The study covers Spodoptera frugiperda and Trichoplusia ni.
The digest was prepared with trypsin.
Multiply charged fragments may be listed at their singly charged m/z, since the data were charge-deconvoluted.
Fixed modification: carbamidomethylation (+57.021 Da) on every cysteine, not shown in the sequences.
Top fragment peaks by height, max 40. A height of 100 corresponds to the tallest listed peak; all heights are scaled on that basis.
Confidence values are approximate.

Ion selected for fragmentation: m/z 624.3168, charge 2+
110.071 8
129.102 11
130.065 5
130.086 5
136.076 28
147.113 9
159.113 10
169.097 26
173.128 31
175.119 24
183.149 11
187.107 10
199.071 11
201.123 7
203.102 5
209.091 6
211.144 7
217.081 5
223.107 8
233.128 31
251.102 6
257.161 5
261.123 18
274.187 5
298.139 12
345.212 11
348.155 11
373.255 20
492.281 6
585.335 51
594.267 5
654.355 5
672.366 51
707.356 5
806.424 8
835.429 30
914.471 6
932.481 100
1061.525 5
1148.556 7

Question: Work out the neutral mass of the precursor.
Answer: Mass (neutral) 1246.619 Da, computed as (m/z − 1.00728) × 2.

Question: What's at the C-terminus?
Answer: R (arginine).

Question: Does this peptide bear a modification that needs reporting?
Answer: Nope.

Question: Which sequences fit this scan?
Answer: VSEPYSPDVVR
Assignment confidence: 99%

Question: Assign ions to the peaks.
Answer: 175.119 is y1 +R, 274.187 is y2 +V, 373.255 is y3 +V, 585.335 is y5 +PD, 672.366 is y6 +S, 835.429 is y7 +Y, 932.481 is y8 +P, 1061.525 is y9 +E, 1148.556 is y10 +S, 187.107 is b2 +VS, 257.161 is y2-NH3, 654.355 is y6-H2O, 914.471 is y8-H2O, 169.097 is b2-H2O, 298.139 is b3-H2O, 159.113 is a2, 199.071 is internal-SE-H2O, 217.081 is internal-SE, 223.107 is internal-YS-CO, 233.128 is internal-PY-CO, 251.102 is internal-YS, 261.123 is internal-PY, 348.155 is internal-PYS, 136.076 is Y immonium